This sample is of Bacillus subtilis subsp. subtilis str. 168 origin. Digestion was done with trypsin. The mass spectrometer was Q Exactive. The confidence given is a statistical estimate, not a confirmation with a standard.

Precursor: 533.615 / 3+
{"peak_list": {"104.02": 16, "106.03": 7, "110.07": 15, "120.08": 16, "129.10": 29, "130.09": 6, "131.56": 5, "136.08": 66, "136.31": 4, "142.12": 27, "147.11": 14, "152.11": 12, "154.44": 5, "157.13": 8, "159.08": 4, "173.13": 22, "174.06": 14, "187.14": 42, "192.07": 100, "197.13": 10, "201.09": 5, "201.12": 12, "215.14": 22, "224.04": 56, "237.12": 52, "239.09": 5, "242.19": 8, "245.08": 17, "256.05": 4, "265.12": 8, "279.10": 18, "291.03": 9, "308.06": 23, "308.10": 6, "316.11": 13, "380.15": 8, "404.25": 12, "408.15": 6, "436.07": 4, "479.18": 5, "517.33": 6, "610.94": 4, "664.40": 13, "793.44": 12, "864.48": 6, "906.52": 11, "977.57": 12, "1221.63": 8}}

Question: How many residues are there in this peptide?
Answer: It has 13 residues.

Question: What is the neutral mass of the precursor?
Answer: 1597.823 Da, from (m/z − 1.00728) × 3.

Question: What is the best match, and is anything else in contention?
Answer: ITYDEAIEFLKEK
Estimated probability: 99%
Not ruled out: none found

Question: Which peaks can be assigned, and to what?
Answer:
136.08	Imm-Y
187.14	a2
129.10	y1-H2O
215.14	b2
120.08	Imm-F
147.11	y1
664.40	y5
316.11	int(DEA)
793.44	y6
977.57	y8
404.25	y3
906.52	y7
197.13	b2-H2O
1221.63	y10
380.15	int(TYD)
130.09	y1-NH3
517.33	y4
479.18	int(YDEA)

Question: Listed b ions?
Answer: b2.

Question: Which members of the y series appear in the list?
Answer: y1, y3, y4, y5, y6, y7, y8 and y10.